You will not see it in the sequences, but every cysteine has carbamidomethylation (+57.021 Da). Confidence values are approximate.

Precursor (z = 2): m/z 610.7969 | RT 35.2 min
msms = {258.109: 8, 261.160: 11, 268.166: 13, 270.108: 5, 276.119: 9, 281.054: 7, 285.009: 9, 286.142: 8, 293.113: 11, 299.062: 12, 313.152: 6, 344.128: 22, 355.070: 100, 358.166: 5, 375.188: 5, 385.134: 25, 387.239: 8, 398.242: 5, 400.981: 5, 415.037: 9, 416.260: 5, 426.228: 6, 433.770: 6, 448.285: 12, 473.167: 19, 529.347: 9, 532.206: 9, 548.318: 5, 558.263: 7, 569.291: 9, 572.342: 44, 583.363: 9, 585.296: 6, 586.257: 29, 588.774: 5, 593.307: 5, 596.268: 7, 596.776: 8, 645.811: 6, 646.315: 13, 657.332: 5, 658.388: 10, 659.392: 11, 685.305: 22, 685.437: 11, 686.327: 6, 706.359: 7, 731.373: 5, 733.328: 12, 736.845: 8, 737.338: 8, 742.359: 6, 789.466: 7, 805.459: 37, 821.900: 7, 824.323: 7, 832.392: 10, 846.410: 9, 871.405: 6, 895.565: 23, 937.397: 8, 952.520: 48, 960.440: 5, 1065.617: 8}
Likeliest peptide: FIPMDELVGEA
Conf.: medium, 65%
Neutral mass: 1219.579 Da
Explained peaks:
m/z 258.109: y3-H2O
m/z 261.160: b2
m/z 276.119: y3
m/z 375.188: y4
m/z 733.328: b6
m/z 846.410: b7
m/z 960.440: y9

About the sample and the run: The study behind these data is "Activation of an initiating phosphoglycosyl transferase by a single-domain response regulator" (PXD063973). Sample: Myxococcus xanthus DK 1622. Recorded for this sample: strain: DK1622 background; material: cells. Peptides were generated by digestion with trypsin. Peptides were fragmented with HCD and the spectra were recorded on Orbitrap Exploris 480.